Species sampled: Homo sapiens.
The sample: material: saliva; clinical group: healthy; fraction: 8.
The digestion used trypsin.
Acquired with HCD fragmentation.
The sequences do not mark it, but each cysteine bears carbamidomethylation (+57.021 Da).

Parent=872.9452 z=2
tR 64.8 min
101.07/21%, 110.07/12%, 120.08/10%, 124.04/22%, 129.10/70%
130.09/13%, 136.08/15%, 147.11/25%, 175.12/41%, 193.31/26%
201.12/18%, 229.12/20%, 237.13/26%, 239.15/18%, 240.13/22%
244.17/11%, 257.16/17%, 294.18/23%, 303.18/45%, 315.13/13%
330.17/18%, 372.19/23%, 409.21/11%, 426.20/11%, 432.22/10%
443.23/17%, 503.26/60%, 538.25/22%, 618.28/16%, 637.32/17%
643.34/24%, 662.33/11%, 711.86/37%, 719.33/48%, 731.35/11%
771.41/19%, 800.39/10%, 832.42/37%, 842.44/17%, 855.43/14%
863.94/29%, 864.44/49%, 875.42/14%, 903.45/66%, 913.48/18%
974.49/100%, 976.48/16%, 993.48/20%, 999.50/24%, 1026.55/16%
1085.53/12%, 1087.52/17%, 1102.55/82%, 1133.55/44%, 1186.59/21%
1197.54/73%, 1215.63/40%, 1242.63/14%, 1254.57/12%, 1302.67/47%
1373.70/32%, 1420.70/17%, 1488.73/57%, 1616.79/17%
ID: KQN[Deamidated]ASLQAAITDAEQR
How sure: confident
Calculated monoisotopic mass: 1743.8751 Da
Bonds covered: 15 of 15
Species: Homo sapiens
Stretches of unproven order: none
Fragment assignments: {"y(9)": 974.49, "y(10)": 1102.55, "y(8)": 903.45, "y(4)": 503.26, "y(14)": 1488.73, "precursor-NH3++": 864.44, "y(6)": 719.33, "y(12)": 1302.67, "y(2)": 303.18, "y(1)": 175.12, "y(11)": 1215.63, "y(7)": 832.42, "y(13)": 1373.70, "precursor-H2O++": 863.94, "b(6)": 643.34, "b(3)": 372.19, "b(2)-NH3": 240.13, "imm Q": 101.07, "b(7)": 771.41, "b(9)": 913.48, "internal-SL": 201.12, "b(2)-H2O": 239.15, "internal-ITD": 330.17, "b(8)": 842.44, "b(4)": 443.23, "b(2)": 257.16, "y(15)": 1616.79, "b(10)": 1026.55, "y(5)": 618.28, "b(12)": 1242.63, "internal-QN[Deamidated]A": 315.13, "y(10)-NH3": 1085.53, "b(4)-NH3": 426.20, "y(15)-NH3++": 800.39, "y(3)": 432.22}